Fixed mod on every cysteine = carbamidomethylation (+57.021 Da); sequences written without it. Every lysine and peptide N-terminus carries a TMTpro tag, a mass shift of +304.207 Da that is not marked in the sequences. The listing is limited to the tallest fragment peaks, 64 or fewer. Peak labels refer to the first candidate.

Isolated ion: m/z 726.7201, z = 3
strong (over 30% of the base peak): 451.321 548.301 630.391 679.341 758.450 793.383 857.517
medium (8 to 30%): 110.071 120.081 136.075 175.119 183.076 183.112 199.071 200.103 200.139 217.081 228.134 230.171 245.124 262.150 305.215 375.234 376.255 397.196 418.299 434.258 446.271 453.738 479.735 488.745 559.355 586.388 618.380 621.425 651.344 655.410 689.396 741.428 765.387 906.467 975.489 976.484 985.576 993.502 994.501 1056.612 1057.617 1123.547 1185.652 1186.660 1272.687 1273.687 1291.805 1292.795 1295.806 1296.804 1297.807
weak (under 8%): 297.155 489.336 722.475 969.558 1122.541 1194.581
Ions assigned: y1+ (175.119), y2+ (262.150), y3+ (375.234), y4+ (446.271), y5+ (559.355), y6+ (630.391), y7+ (758.450), y8+ (857.517), y9+ (985.576), y10+ (1056.612), y11+ (1185.652), y12+ (1272.687), b1+ (434.258), b2+ (548.301), b3+ (679.341), b4+ (793.383), b5+ (906.467), b6+ (993.502), b7+ (1122.541), y2-NH3+ (245.124), y7-NH3+ (741.428), b6-H2O+ (975.489), a3+ (651.344), a4+ (765.387), internal SE-H2O (199.071), internal AQ (200.103), internal NL-CO (200.139), internal SE (217.081), internal NL (228.134), tag ion (305.215), b6+ isotope (994.501), y10+ isotope (1057.617), b7+ isotope (1123.547), y11+ isotope (1186.660), y12+ isotope (1273.687)
Putative peptide: ENMNLSEAQVQALALSR
Match confidence: 0.99
Mods: only the fixed ones
Calculated mass: 2177.1435 Da
Precursor mass error: -2.3 ppm
Bond coverage: 16 of 16
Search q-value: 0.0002
Taxon: Homo sapiens
Observed mass: 2177.138 Da
Residues the ladder does not order: none

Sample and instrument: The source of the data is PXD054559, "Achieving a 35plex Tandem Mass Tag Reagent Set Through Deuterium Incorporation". Organism of origin: Homo sapiens. Sample conditions: material: cells. The proteins were cleaved with trypsin. Ion dissociation was performed by HCD.